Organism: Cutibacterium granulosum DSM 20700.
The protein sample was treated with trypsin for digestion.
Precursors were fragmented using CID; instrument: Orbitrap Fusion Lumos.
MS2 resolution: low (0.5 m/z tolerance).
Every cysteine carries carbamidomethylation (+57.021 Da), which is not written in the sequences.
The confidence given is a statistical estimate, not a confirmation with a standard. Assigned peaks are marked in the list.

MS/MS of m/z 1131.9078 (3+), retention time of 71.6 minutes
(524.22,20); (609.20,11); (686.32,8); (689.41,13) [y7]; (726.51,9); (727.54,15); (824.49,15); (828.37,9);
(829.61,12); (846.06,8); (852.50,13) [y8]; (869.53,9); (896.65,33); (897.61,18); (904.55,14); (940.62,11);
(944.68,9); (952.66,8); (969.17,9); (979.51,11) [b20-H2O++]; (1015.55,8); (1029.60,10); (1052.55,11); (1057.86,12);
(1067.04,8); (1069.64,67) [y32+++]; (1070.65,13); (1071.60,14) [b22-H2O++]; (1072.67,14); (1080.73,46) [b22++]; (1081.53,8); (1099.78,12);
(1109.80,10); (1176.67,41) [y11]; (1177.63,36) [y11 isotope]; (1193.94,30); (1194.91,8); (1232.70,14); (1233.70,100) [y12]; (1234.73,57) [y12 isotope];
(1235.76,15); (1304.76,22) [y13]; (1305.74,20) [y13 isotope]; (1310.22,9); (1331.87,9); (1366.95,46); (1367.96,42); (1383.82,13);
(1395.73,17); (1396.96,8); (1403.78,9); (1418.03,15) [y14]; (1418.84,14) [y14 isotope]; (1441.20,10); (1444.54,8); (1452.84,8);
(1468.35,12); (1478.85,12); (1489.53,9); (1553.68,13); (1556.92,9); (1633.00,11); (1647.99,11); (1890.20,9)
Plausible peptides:
1. SVAMTEAQLKAEAEGAESTAIAGPINYTVTVGGR via the M+1 peak, probability 0.30
2. SVAMTEAQLKAEAEGAESTAIAGPIN[Deamidated]YTVTVGGR, probability 0.10
3. SVAMTEAQ[Deamidated]LKAEAEGAESTAIAGPINYTVTVGGR, probability 0.10